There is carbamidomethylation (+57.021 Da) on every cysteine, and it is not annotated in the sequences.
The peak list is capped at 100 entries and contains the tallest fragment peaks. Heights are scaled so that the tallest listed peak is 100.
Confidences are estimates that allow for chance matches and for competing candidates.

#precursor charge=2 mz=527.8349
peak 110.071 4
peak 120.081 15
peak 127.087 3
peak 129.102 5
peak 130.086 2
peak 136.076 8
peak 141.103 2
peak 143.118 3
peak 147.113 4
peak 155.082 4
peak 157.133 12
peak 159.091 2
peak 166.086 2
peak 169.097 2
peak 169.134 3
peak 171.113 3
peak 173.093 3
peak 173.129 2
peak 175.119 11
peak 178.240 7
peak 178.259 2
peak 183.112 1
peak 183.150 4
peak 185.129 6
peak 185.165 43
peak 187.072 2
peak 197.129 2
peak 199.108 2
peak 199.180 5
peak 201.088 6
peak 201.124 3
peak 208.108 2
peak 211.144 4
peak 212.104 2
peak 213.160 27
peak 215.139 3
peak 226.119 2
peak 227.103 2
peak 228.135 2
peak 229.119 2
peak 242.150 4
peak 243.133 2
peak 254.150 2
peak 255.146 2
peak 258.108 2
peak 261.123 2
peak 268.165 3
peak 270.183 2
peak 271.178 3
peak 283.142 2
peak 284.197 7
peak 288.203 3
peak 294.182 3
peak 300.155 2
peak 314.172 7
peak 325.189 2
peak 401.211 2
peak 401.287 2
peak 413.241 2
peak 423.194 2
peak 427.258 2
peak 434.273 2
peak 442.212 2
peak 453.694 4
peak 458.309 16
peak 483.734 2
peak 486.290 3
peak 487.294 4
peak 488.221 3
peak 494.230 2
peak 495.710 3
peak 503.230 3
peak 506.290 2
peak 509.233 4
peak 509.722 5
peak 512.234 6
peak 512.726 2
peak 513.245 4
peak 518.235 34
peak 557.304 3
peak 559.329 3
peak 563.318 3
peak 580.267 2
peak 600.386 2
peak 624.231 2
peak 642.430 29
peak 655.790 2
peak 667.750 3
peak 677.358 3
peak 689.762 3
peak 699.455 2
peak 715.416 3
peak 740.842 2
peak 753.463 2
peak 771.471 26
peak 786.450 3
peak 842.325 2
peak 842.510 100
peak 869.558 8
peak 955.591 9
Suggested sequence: VLAELAGLIR - almost certain, 99%
Modified residues: none
Formula: C48H87N13O13
Precursor error: +0.6 ppm
Matched intensity: 56%
Backbone bonds with an ion: 8 of 9
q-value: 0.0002
Observed mass: 1053.655 Da
Order not fixed by the main ion series: L5-A6
Matched peaks:
m/z 842.510: y8
m/z 185.165: a2
m/z 642.430: y6
m/z 213.160: b2
m/z 771.471: y7
m/z 458.309: y4
m/z 157.133: internal LA-CO
m/z 175.119: y1
m/z 955.591: y9
m/z 314.172: internal LAE
m/z 284.197: b3
m/z 185.129: internal LA
m/z 201.088: internal AE
m/z 242.150: internal LAG
m/z 143.118: internal GL-CO
m/z 215.139: internal EL-CO
m/z 288.203: y2
m/z 271.178: y2-NH3
m/z 171.113: internal GL
m/z 173.093: internal AE-CO
m/z 413.241: b4
m/z 243.133: internal EL
m/z 753.463: y7-H2O
m/z 401.287: y3
m/z 427.258: internal LAEL

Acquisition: Sample organism: Moorella thermoacetica ATCC 39073. The sample: strain: ATCC 39073. The peptides result from digestion with trypsin. Data were collected with HCD fragmentation on Orbitrap Fusion Lumos.